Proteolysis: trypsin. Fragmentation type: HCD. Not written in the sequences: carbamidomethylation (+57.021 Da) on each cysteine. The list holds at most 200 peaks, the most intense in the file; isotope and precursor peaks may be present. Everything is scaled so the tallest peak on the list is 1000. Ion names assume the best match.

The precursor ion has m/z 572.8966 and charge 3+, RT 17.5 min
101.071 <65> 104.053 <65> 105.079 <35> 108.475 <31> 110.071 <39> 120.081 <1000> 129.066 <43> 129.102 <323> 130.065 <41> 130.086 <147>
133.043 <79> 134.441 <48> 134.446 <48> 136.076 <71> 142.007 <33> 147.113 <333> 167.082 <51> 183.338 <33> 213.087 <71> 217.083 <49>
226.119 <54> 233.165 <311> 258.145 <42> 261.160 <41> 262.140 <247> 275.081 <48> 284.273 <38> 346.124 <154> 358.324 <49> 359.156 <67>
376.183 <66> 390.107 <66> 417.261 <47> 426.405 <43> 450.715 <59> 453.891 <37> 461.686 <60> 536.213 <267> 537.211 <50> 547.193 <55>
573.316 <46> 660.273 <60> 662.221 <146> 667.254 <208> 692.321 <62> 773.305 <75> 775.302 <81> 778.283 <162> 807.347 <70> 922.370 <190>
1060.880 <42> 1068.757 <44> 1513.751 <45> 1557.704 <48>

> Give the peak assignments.
147.113 -> y1, 262.140 -> y2, 376.183 -> y3, 536.213 -> y4, 667.254 -> y5, 261.160 -> b2, 417.261 -> b3, 692.321 -> b5, 807.347 -> b6, 922.370 -> b7, 461.686 -> b7^2, 129.102 -> y1-H2O, 130.086 -> y1-NH3, 359.156 -> y3-NH3, 778.283 -> y6-NH3, 233.165 -> a2, 275.081 -> internal-CN, 390.107 -> internal-CND, 547.193 -> internal-RCDD, 101.071 -> immonium Q, 104.053 -> immonium M, 120.081 -> immonium F, 133.043 -> immonium C(cam)

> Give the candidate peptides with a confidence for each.
FLRCDDDQMCNDK
ID confidence: 0.99
Other contenders: -

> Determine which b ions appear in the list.
b2, b3, b5, b6 and b7.